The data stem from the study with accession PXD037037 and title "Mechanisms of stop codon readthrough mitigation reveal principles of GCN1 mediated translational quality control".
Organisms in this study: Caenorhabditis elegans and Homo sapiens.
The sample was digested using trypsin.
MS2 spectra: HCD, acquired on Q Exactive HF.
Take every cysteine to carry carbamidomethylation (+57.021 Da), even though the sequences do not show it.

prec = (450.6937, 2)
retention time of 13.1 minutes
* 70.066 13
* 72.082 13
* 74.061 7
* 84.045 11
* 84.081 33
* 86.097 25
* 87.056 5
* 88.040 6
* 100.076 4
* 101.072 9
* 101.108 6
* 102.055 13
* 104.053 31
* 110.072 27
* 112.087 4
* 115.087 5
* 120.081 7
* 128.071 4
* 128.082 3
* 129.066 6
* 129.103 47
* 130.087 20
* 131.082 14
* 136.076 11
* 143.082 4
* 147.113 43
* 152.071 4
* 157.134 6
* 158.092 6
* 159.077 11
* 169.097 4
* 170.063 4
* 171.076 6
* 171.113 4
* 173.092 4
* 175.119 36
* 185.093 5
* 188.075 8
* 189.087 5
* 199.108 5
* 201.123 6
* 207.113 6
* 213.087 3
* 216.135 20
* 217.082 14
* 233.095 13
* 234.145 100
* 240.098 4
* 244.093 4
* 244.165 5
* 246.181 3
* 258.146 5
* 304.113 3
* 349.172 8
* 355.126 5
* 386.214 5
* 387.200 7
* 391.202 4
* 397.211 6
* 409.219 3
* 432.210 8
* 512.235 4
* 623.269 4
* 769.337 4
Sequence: MEQDYSK, 0.98
Modifications: none
Chemical formula: C37H57N9O15S
Monoisotopic mass: 899.3695 Da
Precursor error: +3.7 ppm
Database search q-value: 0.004
Protein match: PCI domain-containing protein (rpn-5, Q19324)
Residues whose order the peaks leave open: E2-Q3
Ion assignments: {"imm(E-H2O)": 84.045, "imm(K-NH3)": 84.081, "imm(D)": 88.040, "imm(Q)": 101.072, "imm(K)": 101.108, "imm(E)": 102.055, "imm(M)": 104.053, "y1-H2O": 129.103, "y1-NH3": 130.087, "imm(Y)": 136.076, "y1": 147.113, "y2-H2O": 216.135, "a2": 233.095, "y2": 234.145, "y3": 397.211, "y4": 512.235, "y5-NH3": 623.269, "y6": 769.337}